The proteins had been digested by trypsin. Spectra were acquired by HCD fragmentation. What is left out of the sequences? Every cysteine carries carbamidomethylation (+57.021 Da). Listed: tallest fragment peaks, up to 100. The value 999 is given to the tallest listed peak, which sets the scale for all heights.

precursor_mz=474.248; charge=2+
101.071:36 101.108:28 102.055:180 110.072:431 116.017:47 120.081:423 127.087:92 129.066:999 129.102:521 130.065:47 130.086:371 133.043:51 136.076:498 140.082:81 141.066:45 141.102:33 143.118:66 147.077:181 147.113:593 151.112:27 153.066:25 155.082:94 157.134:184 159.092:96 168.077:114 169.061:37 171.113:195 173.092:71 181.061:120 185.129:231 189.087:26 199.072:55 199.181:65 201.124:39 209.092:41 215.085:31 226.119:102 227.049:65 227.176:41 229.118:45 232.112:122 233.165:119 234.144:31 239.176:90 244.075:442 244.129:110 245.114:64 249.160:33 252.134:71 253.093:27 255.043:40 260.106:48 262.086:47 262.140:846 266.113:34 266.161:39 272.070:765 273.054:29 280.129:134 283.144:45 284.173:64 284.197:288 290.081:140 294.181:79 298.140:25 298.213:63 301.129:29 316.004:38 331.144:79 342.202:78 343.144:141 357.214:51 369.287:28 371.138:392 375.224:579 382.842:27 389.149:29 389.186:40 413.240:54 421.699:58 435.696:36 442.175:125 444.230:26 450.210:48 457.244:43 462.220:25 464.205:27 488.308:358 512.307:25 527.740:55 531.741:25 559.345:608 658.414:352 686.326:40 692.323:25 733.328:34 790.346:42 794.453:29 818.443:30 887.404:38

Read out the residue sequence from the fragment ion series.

A neutral mass of 946.481 Da follows from the precursor at m/z 474.248 with charge 2+.

y series, reading in from the C-terminus, initial value water plus a proton (19.018):
y1 147.113: +128.095 = K
y2 262.140: +115.027 = D
y3 375.224: +113.084 = L/I
y4 488.308: +113.084 = L/I
y5 559.345: +71.037 = A
y6 658.414: +99.069 = V
y7 818.443: +160.029 = C(+57.02)
Remaining mass between the last y ion and MH+: 129.05 = E

b series from the N-terminal end, starting value H+ (1.007):
b2 290.081: +289.074 = maybe C(+57.02) + E; order not shown
b3 389.149: +99.068 = V

The matched sequence, ECVALLDK, has a theoretical mass of 946.479 Da. Caveat: nothing in these steps tells L from I.

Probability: 99%
What each peak is: 101.108 (immonium K) | 102.055 (a1) | 129.102 (y1-H2O) | 130.086 (y1-NH3) | 133.043 (immonium C(cam)) | 143.118 (internal VA-CO) | 147.113 (y1) | 157.134 (internal AL-CO) | 171.113 (internal VA) | 185.129 (internal AL) | 199.181 (internal LL-CO) | 201.124 (internal LD-CO) | 227.176 (internal LL) | 229.118 (internal LD) | 232.112 (internal CV-CO) | 244.129 (y2-H2O) | 245.114 (y2-NH3) | 260.106 (internal CV) | 262.086 (a2) | 262.140 (y2) | 272.070 (b2-H2O) | 284.197 (internal VAL) | 290.081 (b2) | 298.213 (internal ALL) | 331.144 (internal CVA) | 342.202 (internal LLD) | 357.214 (y3-H2O) | 371.138 (b3-H2O) | 375.224 (y3) | 389.149 (b3) | 413.240 (internal ALLD) | 442.175 (b4-H2O) | 444.230 (internal CVAL) | 488.308 (y4) | 559.345 (y5) | 658.414 (y6) | 818.443 (y7)